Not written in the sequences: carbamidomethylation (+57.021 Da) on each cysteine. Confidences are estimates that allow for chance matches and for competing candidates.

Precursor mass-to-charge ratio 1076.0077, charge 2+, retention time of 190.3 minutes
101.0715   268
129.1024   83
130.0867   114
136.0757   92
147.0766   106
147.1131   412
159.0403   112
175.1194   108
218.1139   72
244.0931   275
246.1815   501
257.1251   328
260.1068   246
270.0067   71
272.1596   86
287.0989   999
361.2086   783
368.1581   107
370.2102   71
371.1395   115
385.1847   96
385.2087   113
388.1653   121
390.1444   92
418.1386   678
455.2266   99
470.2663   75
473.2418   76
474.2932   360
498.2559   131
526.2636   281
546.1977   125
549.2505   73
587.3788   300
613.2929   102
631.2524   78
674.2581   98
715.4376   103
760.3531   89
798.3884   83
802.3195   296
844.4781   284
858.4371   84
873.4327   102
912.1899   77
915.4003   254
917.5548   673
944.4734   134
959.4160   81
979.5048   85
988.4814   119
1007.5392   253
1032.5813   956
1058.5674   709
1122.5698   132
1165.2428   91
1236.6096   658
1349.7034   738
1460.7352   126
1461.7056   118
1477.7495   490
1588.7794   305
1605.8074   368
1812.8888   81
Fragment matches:
147.11  y_1
246.18  y_2
361.21  y_3
474.29  y_4
587.38  y_5
715.44  y_6
844.48  y_7
1007.54  y_8
1122.57  y_9
1236.61  y_10
1349.70  y_11
1477.75  y_12
1605.81  y_13
159.04  b_1
287.10  b_2
418.14  b_3
546.20  b_4
674.26  b_5
802.32  b_6
915.40  b_7
129.10  y_1-H2O
130.09  y_1-NH3
1460.74  y_12-NH3
1588.78  y_13-NH3
858.44  y_14-H2O(2+)
988.48  y_16-NH3(2+)
390.14  a_3
257.13  QQ internal
260.11  QM internal
370.21  QQL internal
385.18  QQQ internal
388.17  QMQ internal
101.07  imm. Q
136.08  imm. Y
First choice: (+43.01)-DQMQQQLNDYEQLLDVK [confident, 99%]
Monoisotopic mass: 2149.9950 Da; Precursor error: +2.7 ppm; Explained intensity: 66%; Backbone bonds with an ion: 16 of 16; From protein: Lamin-B1 (LMNB1, P20700); Protein's organism: Homo sapiens; Order not shown by the fragments: none

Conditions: Species of origin: Homo sapiens. The sample: material: cells; strain: 143B.TK- and its rho0 derivative (mixed); method: SILAC labelling, Q Exactive; silac mix: rho0 cells versus parental 143B.TK- cells. Protease used: trypsin. Fragment ions were generated by HCD.